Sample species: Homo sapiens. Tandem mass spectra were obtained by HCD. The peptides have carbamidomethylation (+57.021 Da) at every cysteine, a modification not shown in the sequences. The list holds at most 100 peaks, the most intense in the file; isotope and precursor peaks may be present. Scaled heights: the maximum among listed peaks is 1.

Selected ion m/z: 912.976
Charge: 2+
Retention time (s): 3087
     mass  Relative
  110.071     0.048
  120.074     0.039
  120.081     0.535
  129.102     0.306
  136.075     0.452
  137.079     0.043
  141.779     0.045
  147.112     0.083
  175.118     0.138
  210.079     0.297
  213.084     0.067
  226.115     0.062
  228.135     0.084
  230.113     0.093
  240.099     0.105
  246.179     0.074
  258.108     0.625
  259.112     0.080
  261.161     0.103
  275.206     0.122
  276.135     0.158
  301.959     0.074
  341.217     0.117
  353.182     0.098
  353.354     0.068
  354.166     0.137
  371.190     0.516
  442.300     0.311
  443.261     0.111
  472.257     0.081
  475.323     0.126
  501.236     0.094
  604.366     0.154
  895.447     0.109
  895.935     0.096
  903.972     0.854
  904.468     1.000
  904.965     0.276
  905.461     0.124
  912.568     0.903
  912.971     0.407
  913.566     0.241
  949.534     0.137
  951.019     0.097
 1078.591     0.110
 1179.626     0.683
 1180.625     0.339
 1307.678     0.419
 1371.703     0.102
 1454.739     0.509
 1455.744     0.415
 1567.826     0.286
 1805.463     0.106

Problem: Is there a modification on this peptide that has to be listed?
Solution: No, none to report.

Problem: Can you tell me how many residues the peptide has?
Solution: Residue count: 15.

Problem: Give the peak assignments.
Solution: {"904.468": "precursor-H2O²⁺ M+1", "903.972": "precursor-H2O²⁺", "1179.626": "y10", "258.108": "b2", "120.081": "immonium F", "371.190": "b3", "1454.739": "y12", "1307.678": "y11", "1455.744": "y12 M+1", "912.971": "precursor²⁺", "1180.625": "y10 M+1", "129.102": "y1-H2O", "1567.826": "y13", "904.965": "precursor-H2O²⁺ M+2", "276.135": "internal-FQ", "604.366": "y5", "354.166": "b3-NH3", "949.534": "y8", "475.323": "y4", "905.461": "precursor-H2O²⁺ M+3", "275.206": "y2", "1078.591": "y9", "240.099": "b2-H2O", "261.161": "internal-IF", "353.182": "b3-H2O", "501.236": "b4-NH3", "230.113": "a2", "147.112": "y1", "259.112": "b2 M+1"}

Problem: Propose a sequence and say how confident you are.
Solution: QEIFQTEMTIESIKK (almost certain)

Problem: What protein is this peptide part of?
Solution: Tektin-3 (TEKT3, Q9BXF9), residues 370 to 384.

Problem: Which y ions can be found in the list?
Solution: y1, y2, y4, y5, y8, y9, y10, y11, y12 and y13.